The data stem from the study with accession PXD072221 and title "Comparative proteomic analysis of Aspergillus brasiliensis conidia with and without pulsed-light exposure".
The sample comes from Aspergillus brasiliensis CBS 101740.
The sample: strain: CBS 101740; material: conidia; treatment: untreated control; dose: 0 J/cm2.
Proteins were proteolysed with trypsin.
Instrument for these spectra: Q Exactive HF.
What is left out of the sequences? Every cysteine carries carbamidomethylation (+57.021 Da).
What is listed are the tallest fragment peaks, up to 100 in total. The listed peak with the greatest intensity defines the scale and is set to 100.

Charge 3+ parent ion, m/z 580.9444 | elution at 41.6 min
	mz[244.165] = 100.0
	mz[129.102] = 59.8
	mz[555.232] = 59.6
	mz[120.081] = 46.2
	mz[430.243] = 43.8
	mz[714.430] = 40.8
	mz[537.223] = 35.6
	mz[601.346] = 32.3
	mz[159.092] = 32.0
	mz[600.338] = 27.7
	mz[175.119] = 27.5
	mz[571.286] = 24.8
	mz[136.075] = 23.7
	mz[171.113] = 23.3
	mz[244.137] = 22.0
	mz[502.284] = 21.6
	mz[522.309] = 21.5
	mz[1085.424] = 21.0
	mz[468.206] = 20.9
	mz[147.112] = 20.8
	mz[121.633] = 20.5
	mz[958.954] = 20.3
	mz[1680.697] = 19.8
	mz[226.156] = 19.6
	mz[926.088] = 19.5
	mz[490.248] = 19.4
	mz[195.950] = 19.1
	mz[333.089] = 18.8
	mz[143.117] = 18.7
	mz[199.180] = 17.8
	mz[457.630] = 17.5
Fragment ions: y1 (147.112), y2 (244.165), y3 (430.243), b4 (468.206), b5 (555.232), b10 (1085.424), y1-H2O (129.102), y2-H2O (226.156), b5-H2O (537.223), imm. W (159.092)
Putative peptide: VHACSPCSGELLWPK - highly likely, 90%
Modifications: only the fixed ones
Formula: C76H117N21O22S2
Theoretical neutral mass: 1739.8123 Da
Intensity explained: 45%
Cleavages seen: 6 of 14
Order not fixed by the main ion series: V1-C4, P6-E10